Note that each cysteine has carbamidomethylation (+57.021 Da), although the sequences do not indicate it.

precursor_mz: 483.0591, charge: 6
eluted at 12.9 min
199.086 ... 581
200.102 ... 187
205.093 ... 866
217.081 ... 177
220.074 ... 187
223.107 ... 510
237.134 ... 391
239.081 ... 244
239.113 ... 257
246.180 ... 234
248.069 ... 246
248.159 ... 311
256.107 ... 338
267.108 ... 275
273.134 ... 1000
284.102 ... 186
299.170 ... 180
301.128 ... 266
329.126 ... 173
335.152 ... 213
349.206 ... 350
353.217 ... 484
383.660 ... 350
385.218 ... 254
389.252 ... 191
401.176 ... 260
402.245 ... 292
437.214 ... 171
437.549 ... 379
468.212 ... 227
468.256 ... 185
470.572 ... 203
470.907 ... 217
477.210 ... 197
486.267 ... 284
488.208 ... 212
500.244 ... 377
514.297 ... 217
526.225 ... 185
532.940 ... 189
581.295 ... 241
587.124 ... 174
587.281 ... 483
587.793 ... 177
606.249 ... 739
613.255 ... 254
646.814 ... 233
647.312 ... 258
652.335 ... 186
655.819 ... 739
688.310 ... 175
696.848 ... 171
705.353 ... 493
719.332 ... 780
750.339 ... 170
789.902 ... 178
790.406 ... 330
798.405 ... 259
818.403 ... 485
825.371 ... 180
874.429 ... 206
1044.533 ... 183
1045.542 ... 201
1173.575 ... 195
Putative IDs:
#1 NWVERN(+0.98)SYSCSVVHEGLHNHHTTK picked at isotope +1 [probable, 85%]
Molecular formula: C123H182N40O40S; Calculated mass: 2891.3158 Da; Matched intensity: 44%; Bonds covered: 11 of 23
Ions assigned: 248.159 [y2], 349.206 [y3], 486.267 [y4], 874.429 [y7], 1044.533 [y9], 1173.575 [y10], 655.819 [y11++], 437.549 [y11+++], 705.353 [y12++], 470.572 [y12+++], 798.405 [y14++], 301.128 [b2], 719.332 [b18+++], 468.256 [y4-H2O], 646.814 [y11-H2O++], 647.312 [y11-NH3++], 696.848 [y12-NH3++], 284.102 [b2-NH3], 273.134 [a2], 385.218 [int. VER], 401.176 [int. ERN(+0.98)], 437.214 [int. HEGL], 488.208 [int. ERN(+0.98)S], 500.244 [int. VERN(+0.98)], 526.225 [int. HNHH], 470.907 [y12+++ isotope], 1045.542 [y9 isotope]

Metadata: Organism: Mus musculus. Sample details: genotype: wild type; treatment: anti-MCCA antibody pull-down. Digestion protease: trypsin. The instrument in this experiment was Q Exactive; ions were fragmented by HCD.